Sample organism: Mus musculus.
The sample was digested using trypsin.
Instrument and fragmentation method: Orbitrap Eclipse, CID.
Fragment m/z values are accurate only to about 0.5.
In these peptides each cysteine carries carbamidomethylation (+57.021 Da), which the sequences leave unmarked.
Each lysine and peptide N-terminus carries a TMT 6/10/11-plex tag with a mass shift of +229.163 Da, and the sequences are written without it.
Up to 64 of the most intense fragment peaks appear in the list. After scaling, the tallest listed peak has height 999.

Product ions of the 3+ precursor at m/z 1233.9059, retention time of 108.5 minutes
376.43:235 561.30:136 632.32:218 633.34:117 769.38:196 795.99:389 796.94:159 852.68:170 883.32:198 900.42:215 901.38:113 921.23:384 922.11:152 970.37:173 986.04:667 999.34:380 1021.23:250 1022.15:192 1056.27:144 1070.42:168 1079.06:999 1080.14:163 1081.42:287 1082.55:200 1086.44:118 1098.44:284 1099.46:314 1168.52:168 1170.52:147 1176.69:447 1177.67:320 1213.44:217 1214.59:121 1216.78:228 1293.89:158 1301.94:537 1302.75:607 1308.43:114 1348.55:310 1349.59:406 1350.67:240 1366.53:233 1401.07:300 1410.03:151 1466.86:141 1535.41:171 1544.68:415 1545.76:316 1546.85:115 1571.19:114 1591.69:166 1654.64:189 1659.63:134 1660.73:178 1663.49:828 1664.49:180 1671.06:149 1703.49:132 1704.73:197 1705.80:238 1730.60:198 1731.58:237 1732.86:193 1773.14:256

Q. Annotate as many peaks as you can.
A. y1 or b5-18^2 = 376.43, b3 = 561.30, b4 = 632.32, b4 13C = 633.34, b5 = 769.38, b11^2 = 795.99, b12^2 = 852.68, y6 = 883.32, b6 = 900.42, b6 13C = 901.38, b13^2 = 921.23, y7 = 970.37, y16^2 = 999.34, b15^2 = 1021.23, y8-17 = 1081.42, y8-17 13C = 1082.55, b7 = 1086.44, y8 = 1098.44, b18-18^2 = 1170.52, y19^2 = 1176.69, y9 = 1213.44, y9 13C = 1214.59, b20^2 = 1301.94, b9 = 1348.55, y22^2 = 1401.07, y12 = 1544.68, y12 13C = 1545.76, y13 = 1659.63, y14 = 1730.60, y14 13C = 1731.58

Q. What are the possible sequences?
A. MTVAHMWFDNQIHEADTTEDQSGTSFDK
Confidence: near certain

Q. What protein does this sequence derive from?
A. Sodium/potassium-transporting ATPase subunit alpha-3 (Atp1a3, Q6PIC6), residues 376 to 403.